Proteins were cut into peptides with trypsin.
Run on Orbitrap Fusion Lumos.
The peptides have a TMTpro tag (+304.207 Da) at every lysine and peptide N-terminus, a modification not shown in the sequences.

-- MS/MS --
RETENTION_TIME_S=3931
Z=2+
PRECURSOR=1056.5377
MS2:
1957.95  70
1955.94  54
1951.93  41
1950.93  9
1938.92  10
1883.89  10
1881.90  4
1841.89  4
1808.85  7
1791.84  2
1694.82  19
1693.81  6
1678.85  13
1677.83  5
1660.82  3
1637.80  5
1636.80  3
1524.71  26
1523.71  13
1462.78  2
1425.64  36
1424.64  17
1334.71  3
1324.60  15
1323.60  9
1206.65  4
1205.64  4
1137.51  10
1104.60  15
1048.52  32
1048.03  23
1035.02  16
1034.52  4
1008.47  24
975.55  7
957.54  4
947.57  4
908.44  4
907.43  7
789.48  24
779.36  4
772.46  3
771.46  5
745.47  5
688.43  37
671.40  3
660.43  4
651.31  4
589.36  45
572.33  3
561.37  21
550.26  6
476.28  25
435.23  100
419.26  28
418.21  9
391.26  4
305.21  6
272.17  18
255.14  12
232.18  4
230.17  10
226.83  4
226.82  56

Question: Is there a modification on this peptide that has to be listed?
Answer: Nope.

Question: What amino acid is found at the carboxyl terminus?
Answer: That is arginine (R).

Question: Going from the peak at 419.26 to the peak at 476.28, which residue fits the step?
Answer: The step is 57.02; glycine (G) has residue mass 57.02 and matches it.

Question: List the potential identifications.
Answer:
1. NGLVTWETQQTDYPR - 0.99

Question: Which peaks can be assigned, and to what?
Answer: 255.14 -> y2-NH3, 272.17 -> y2, 305.21 -> intact tag, 391.26 -> a1, 418.21 -> y3-NH3, 419.26 -> b1, 435.23 -> y3, 476.28 -> b2, 550.26 -> y4, 561.37 -> a3, 572.33 -> b3-NH3, 589.36 -> b3, 651.31 -> y5, 660.43 -> a4, 671.40 -> b4-NH3, 688.43 -> b4, 771.46 -> b5-H2O, 772.46 -> b5-NH3, 779.36 -> y6, 789.48 -> b5, 907.43 -> y7, 947.57 -> a6, 957.54 -> b6-H2O, 975.55 -> b6, 1008.47 -> y8, 1048.03 -> parent-NH3²⁺, 1104.60 -> b7, 1137.51 -> y9, 1205.64 -> b8, 1206.65 -> b8 13C, 1323.60 -> y10, 1424.64 -> y11, 1523.71 -> y12, 1636.80 -> y13, 1637.80 -> y13 13C, 1660.82 -> b12-NH3, 1677.83 -> b12, 1693.81 -> y14

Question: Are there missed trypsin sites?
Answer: Zero.

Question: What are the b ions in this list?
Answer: b1, b2, b3, b4, b5, b6, b7, b8 and b12.

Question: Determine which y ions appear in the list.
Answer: y2, y3, y4, y5, y6, y7, y8, y9, y10, y11, y12, y13 and y14.